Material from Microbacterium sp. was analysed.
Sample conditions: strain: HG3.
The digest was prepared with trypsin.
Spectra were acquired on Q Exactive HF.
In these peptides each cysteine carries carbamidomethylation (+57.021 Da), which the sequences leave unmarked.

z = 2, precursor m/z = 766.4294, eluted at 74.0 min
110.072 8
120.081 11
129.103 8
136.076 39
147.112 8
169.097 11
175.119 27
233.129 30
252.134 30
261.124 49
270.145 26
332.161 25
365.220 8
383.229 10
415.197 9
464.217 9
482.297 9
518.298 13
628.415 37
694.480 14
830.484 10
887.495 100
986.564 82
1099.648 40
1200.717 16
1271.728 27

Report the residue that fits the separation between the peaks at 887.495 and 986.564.
Gap: 99.069 | Match: valine (V) | Residue mass: 99.068

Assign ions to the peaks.
175.119 [y1], 628.415 [y6], 887.495 [y9], 986.564 [y10], 1099.648 [y11], 1271.728 [y13], 261.124 [b2], 332.161 [b3], 415.197 [b4-H2O], 233.129 [a2], 169.097 [int(PA)], 252.134 [int(PAT-H2O)], 270.145 [int(PAT)], 383.229 [int(PATL)], 482.297 [int(PATLV)], 136.076 [Imm-Y]

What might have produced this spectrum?
YPATLVGSDGALLVR [99%]

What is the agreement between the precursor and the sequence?
Expected m/z 766.4276; deviation +2.4 ppm.

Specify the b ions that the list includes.
b2 and b3.

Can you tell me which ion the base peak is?
m/z 887.495 corresponds to y9, i.e. the last 9 residues (GSDGALLVR), charge 1+.